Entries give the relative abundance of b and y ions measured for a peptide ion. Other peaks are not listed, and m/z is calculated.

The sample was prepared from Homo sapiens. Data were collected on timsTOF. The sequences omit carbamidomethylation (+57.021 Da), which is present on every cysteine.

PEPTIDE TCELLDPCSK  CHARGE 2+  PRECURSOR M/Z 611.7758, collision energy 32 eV
234.1448 102 y2
262.0856 206 b2
391.1282 304 b3
394.1755 85 y3
491.2282 999 y4
504.2122 430 b4
606.2552 587 y5
617.2963 74 b5
719.3392 268 y6
732.3232 102 b6
832.4233 566 y7
961.4659 272 y8

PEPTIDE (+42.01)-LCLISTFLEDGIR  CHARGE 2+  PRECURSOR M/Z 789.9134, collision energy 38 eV
316.1326 460 b2
345.2245 445 y3
429.2166 999 b3
542.3007 424 b4
589.2940 931 y5
629.3327 502 b5
702.3781 559 y6
849.4465 209 y7
950.4942 146 y8
990.5329 167 b8
1037.5262 246 y9
1150.6102 230 y10
1263.6943 230 y11

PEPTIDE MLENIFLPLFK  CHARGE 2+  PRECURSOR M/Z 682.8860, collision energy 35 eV
245.1318 708 b2
294.1812 605 y2
374.1744 418 b3
488.2173 999 b4
504.3181 363 y4
601.3014 339 b5
617.4021 914 y5
748.3698 527 b6
764.4705 793 y6
861.4539 182 b7
877.5546 563 y7
991.5975 303 y8
1071.5907 363 b9
1120.6401 466 y9
1233.7241 630 y10